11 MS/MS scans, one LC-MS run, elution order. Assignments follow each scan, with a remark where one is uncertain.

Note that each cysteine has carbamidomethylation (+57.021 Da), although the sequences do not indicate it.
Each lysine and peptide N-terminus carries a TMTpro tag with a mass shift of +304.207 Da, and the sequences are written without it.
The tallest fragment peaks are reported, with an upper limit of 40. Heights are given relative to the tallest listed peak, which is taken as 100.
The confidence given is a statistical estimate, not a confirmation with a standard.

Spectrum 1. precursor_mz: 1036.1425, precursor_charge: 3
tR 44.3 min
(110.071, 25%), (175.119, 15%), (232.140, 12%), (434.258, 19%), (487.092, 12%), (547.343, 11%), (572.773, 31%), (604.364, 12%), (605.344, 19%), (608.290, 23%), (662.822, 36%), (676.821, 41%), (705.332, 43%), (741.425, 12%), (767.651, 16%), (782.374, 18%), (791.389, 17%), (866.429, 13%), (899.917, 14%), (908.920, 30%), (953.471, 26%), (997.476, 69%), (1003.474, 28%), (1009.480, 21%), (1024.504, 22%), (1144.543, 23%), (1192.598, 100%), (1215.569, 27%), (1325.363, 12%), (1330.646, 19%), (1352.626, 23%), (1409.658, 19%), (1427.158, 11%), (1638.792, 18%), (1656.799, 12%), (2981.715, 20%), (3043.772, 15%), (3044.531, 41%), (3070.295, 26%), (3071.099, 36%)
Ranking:
1. ELGHCGGEAHGPGPSS[+79.9663]PAASSSSPYLGR | 0.95
2. ELGHCGGEAHGPGPS[+79.9663]SPAASSSSPYLGR | 0.05
These differ only in where the modification sits.
Formula: C121[13C]7H198N37[15N]2O47PS | Error: +3.9 ppm | Explained intensity: 68% | Backbone bonds with an ion: 16 of 27 | Taxon: Mus musculus | Measured neutral mass: 3105.406 Da
Interpreted peaks, taking the likeliest candidate: immonium H at 110.071, y(1) at 175.119, y(2) at 232.140, b(1) at 434.258, b(2) at 547.343, b(8)++ at 572.773, b(3) at 604.364, y(5) at 605.344, b(9)++ at 608.290, b(10)++ at 676.821, b(11)++ at 705.332, b(4) at 741.425, b(13)++ at 782.374, y(8) at 866.429, b(16)-H3PO4++ at 908.920, y(9) at 953.471, b(7)-H2O at 997.476, prec-H3PO4+++ at 1003.474, y(10) at 1024.504, b(8) at 1144.543, y(12) at 1192.598, b(9) at 1215.569, b(10) at 1352.626, b(11) at 1409.658, y(18)-H3PO4 at 1656.799

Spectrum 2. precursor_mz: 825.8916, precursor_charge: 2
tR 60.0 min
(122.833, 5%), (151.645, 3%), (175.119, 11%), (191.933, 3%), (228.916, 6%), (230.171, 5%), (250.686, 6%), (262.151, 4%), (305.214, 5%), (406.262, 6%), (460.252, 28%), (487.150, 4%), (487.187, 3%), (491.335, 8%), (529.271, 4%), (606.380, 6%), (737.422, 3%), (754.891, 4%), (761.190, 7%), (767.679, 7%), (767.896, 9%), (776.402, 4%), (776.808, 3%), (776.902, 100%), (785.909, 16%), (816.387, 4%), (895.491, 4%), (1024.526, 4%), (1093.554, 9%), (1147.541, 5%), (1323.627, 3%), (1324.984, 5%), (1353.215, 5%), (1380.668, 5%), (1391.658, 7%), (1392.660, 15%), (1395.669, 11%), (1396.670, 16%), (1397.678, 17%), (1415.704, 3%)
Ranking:
1. TSLMSAES[+79.9663]PTSR | 0.99
Formula: C58[13C]7H113N16[15N]2O27PS | Error: +1.8 ppm | Explained intensity: 52% | Backbone bonds with an ion: 8 of 11 | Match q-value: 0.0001 | Taxon: Mus musculus | Measured neutral mass: 1649.769 Da
Interpreted peaks: y(1) at 175.119, y(2) at 262.151, tag ion at 305.214, b(1) at 406.262, y(4) at 460.252, y(5)-H3PO4 at 529.271, b(3) at 606.380, b(4) at 737.422, prec-H3PO4++ at 776.902, y(8)-H3PO4 at 816.387, b(6) at 895.491, b(7) at 1024.526, b(8)-H3PO4 at 1093.554, y(11)-H3PO4 at 1147.541

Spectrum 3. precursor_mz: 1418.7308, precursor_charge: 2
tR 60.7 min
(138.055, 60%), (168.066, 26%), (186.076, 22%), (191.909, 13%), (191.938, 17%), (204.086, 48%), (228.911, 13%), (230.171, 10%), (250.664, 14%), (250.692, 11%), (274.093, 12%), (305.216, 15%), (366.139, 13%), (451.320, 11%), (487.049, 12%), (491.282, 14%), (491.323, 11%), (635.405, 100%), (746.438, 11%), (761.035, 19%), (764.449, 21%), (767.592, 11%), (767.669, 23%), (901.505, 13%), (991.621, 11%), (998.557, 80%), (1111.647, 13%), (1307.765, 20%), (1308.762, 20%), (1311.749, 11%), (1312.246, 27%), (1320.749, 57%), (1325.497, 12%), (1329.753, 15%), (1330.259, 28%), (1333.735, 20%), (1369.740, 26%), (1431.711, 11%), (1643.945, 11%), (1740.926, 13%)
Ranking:
1. ANS[+79.9663]KSEGS[+79.9663]PVLPHEPSK | 0.50
2. ANSKS[+79.9663]EGS[+79.9663]PVLPHEPSK | 0.40
3. ANS[+79.9663]KS[+79.9663]EGSPVLPHEPSK | 0.05
These differ only in where the modification sits.
Taxon: Mus musculus | Measured neutral mass: 2835.447 Da
Interpreted peaks, taking the likeliest candidate: tag ion at 305.216, y(1) at 451.320, y(3) at 635.405, y(4)-H2O at 746.438, y(4) at 764.449, y(5) at 901.505, b(4)-H3PO4 at 991.621, y(6) at 998.557, y(7) at 1111.647, y(9) at 1307.765, y(9) isotope at 1308.762, prec-H3PO4++ at 1369.740, b(8)-H3PO4 at 1431.711, b(11)-H3PO4 at 1740.926

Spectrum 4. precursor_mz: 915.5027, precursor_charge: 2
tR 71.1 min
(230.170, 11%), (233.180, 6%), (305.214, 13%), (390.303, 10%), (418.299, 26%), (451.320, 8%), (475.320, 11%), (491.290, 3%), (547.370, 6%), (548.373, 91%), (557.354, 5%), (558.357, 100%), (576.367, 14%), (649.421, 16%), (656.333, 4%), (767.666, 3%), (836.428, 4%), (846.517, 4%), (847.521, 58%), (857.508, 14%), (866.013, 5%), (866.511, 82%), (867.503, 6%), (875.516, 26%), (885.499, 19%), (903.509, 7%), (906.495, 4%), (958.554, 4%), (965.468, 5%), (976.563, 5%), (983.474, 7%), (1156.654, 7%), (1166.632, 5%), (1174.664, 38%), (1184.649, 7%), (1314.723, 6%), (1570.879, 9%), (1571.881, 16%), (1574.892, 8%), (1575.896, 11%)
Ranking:
1. LGT[+79.9663]PTEPTTPK | 0.99
Formula: C66[13C]14H135N14[15N]4O27P | Error: +4.1 ppm | Explained intensity: 77% | Backbone bonds with an ion: 8 of 10 | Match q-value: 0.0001 | Taxon: Mus musculus | Measured neutral mass: 1828.991 Da
Interpreted peaks: tag ion at 305.214, a(1) at 390.303, b(1) at 418.299, y(1) at 451.320, b(2) at 475.320, y(2) at 548.373, b(3)-H3PO4 at 558.357, y(3) at 649.421, b(3) at 656.333, b(5)-H2O at 836.428, y(5) at 847.521, prec-H3PO4++ at 866.511, b(6)-H3PO4 at 885.499, prec-H2O++ at 906.495, y(6)-H2O at 958.554, b(6)-H2O at 965.468, y(6) at 976.563, b(6) at 983.474, y(8)-H2O at 1156.654, y(8) at 1174.664, b(9)-H3PO4 at 1184.649, y(10)-H3PO4 at 1314.723

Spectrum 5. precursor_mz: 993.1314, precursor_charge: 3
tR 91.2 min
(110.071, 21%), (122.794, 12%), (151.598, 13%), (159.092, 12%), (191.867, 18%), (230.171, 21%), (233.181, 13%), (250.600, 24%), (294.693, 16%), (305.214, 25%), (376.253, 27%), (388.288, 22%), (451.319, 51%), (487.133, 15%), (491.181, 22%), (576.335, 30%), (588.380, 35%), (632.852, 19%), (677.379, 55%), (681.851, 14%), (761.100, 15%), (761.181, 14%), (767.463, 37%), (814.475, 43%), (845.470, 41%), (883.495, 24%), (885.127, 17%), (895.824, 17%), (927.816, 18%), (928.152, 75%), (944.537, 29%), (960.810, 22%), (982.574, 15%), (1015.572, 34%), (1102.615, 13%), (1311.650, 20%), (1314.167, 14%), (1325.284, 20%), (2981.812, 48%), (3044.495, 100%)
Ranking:
1. AAETPAVASCWS[+79.9663]GPQVS[+79.9663]PEHK | 0.90
2. AAETPAVAS[+79.9663]CWSGPQVS[+79.9663]PEHK | 0.05
These differ only in where the modification sits.
Formula: C111[13C]14H197N29[15N]4O44P2S | Error: -0.5 ppm | Explained intensity: 45% | Backbone bonds with an ion: 10 of 20 | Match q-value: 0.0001 | Taxon: Mus musculus | Measured neutral mass: 2976.372 Da
Interpreted peaks, taking the likeliest candidate: immonium H at 110.071, immonium W at 159.092, y(2)++ at 294.693, tag ion at 305.214, b(1) at 376.253, y(1) at 451.319, b(3) at 576.335, y(2) at 588.380, y(9)-H3PO4++ at 632.852, b(4) at 677.379, y(4) at 814.475, b(6) at 845.470, y(5)-H3PO4 at 883.495, b(7) at 944.537, y(6)-H3PO4 at 982.574, b(8) at 1015.572, b(9) at 1102.615

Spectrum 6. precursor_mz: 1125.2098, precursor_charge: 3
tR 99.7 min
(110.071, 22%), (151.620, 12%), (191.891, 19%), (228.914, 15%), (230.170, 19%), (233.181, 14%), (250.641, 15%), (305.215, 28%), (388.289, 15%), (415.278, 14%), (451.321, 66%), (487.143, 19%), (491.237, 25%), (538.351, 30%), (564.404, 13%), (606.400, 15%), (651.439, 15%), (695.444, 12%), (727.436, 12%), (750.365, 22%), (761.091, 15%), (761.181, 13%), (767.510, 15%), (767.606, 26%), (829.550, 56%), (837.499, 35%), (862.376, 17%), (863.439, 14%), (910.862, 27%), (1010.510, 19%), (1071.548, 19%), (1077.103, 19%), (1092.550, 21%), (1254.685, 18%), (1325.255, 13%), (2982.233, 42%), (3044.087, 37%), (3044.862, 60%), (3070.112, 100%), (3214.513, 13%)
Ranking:
1. SNEDLFS[+79.9663]CHSSGDISVSSGSVGELSK | 0.35
2. SNEDLFSCHS[+79.9663]SGDISVSSGSVGELSK | 0.30
3. SNEDLFSCHSS[+79.9663]GDISVSSGSVGELSK | 0.20
These differ only in where the modification sits.
Taxon: Mus musculus | Measured neutral mass: 3372.608 Da
Interpreted peaks, taking the likeliest candidate: immonium H at 110.071, tag ion at 305.215, y(1) at 451.321, y(2) at 538.351, y(3) at 651.439, b(4) at 750.365, y(5) at 837.499, b(5) at 863.439, b(13)++ at 910.862, b(6) at 1010.510, prec-H3PO4+++ at 1092.550, y(10) at 1254.685

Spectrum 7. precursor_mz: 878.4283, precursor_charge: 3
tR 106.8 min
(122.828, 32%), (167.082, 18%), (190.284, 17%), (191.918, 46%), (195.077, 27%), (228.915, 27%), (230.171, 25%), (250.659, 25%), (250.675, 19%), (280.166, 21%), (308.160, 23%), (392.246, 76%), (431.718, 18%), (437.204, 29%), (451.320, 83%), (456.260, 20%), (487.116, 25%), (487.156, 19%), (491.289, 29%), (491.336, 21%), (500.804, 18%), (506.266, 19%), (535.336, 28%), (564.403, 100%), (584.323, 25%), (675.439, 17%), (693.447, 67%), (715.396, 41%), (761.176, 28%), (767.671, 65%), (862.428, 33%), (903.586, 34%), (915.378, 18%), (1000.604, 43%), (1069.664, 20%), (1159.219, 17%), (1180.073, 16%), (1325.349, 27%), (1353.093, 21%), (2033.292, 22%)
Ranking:
1. SPPEM[+15.9949]LESDCPS[+79.9663]PLELK | 0.99
Formula: C98[13C]14H184N21[15N]4O40PS2 | Error: -1.2 ppm | Explained intensity: 42% | Backbone bonds with an ion: 8 of 16 | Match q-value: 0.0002 | Taxon: Mus musculus | Measured neutral mass: 2632.263 Da
Interpreted peaks: b(1) at 392.246, y(1) at 451.320, y(7)-H3PO4++ at 535.336, y(2) at 564.403, y(7)++ at 584.323, y(3)-H2O at 675.439, y(3) at 693.447, b(4) at 715.396, b(5) at 862.428, y(5) at 903.586, y(7)-H3PO4 at 1069.664

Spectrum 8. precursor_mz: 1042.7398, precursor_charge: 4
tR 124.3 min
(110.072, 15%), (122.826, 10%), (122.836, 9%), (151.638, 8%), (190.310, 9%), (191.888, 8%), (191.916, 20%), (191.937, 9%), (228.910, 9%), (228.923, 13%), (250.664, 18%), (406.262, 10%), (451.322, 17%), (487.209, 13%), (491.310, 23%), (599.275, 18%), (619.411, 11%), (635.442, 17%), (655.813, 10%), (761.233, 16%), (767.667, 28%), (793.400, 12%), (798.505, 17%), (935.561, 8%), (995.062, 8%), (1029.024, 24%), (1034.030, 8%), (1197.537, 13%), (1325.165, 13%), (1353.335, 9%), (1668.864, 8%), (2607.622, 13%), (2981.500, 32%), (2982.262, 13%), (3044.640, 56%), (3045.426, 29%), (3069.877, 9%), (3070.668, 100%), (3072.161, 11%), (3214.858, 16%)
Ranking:
1. DQGSTYS[+79.9663]GDLESEAVSTPHSWEEELNHYALK | 0.85
Formula: C166[13C]14H270N41[15N]4O66P | Error: +1.4 ppm | Explained intensity: 18% | Backbone bonds with an ion: 6 of 30 | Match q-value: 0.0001 | Taxon: Mus musculus | Measured neutral mass: 4166.930 Da
Interpreted peaks: immonium H at 110.072, y(1) at 451.322, y(3) at 635.442, b(5) at 793.400, y(4) at 798.505, y(5) at 935.561, y(14)++ at 1029.024, b(9)-H3PO4 at 1197.537

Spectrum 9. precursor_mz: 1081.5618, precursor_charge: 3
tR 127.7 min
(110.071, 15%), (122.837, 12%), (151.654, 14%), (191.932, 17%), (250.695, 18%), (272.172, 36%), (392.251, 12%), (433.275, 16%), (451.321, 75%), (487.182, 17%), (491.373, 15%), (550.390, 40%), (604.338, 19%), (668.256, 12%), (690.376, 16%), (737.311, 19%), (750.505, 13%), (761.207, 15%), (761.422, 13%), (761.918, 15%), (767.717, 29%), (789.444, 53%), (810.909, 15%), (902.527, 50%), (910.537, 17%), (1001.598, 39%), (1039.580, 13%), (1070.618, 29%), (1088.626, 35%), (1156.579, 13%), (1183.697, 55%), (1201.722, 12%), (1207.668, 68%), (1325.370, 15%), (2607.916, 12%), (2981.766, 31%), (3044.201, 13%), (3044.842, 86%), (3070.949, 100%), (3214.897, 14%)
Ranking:
1. QQEVLVSLPS[+79.9663]PSEQEPAECSLVK | 0.80
2. QQEVLVSLPSPS[+79.9663]EQEPAECSLVK | 0.15
These differ only in where the modification sits.
Taxon: Mus musculus | Measured neutral mass: 3241.664 Da
Interpreted peaks, taking the likeliest candidate: b(1) at 433.275, y(1) at 451.321, y(2) at 550.390, y(8)++ at 604.338, b(3) at 690.376, y(4) at 750.505, b(4) at 789.444, b(5) at 902.527, y(5) at 910.537, b(6) at 1001.598, y(6) at 1039.580, b(7)-H2O at 1070.618, b(7) at 1088.626, b(8)-H2O at 1183.697, b(8) at 1201.722, y(8) at 1207.668

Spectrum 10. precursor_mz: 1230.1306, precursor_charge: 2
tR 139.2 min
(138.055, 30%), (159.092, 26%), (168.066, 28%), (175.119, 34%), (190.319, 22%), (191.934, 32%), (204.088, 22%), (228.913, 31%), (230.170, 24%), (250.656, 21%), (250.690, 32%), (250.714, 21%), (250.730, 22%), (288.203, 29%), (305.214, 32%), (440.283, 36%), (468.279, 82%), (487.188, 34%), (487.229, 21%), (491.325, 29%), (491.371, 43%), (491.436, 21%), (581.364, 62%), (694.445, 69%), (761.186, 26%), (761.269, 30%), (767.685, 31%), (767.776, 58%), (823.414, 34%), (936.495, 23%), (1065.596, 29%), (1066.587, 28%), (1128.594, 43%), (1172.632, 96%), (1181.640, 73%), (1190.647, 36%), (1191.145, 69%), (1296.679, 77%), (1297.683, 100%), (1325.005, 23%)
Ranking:
1. YLLSQSS[+79.9663]PAPLTAAEEELR | 0.40
2. YLLS[+79.9663]QSSPAPLTAAEEELR | 0.25
3. YLLSQS[+79.9663]SPAPLTAAEEELR | 0.20
These differ only in where the modification sits.
Taxon: Mus musculus | Measured neutral mass: 2458.247 Da
Interpreted peaks, taking the likeliest candidate: y(1) at 175.119, y(2) at 288.203, tag ion at 305.214, a(1) at 440.283, b(1) at 468.279, b(2) at 581.364, b(3) at 694.445, b(7)-H3PO4 at 1065.596, y(10) at 1128.594, y(12) at 1296.679, y(12) isotope at 1297.683

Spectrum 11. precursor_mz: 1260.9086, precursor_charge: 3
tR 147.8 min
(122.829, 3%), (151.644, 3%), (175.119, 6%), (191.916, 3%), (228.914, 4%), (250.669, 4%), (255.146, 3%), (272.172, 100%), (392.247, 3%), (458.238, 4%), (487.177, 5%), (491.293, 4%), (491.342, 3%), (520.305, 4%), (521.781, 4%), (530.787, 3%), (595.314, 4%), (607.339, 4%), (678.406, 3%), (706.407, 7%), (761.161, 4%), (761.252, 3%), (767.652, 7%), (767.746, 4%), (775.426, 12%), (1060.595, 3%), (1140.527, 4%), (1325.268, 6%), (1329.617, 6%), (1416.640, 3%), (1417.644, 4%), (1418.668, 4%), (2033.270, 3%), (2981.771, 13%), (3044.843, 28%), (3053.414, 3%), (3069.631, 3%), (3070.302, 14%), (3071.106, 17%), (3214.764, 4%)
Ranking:
1. SQSVS[+79.9663]PTSFLTISNEGSEESPCSADDLLADPR | 0.85
Formula: C148[13C]7H248N39[15N]2O64PS | Error: -0.2 ppm | Explained intensity: 50% | Backbone bonds with an ion: 9 of 31 | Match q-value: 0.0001 | Taxon: Mus musculus | Measured neutral mass: 3779.704 Da
Interpreted peaks: y(1) at 175.119, y(2)-NH3 at 255.146, y(2) at 272.172, b(1) at 392.247, y(4) at 458.238, b(2) at 520.305, b(3) at 607.339, b(4) at 706.407, b(5)-H3PO4 at 775.426, b(8)-H2O at 1140.527, y(12) at 1329.617, y(13) at 1416.640, y(13) isotope at 1417.644

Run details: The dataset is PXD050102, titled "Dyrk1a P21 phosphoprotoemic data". Taxonomy: Mus musculus. Sample details: material: whole brain; time: postnatal day 21; extract: phosphopeptide immunoaffinity enrichment. Protease for the digest: trypsin. Peptides were fragmented with HCD and the spectra were recorded on Orbitrap Fusion.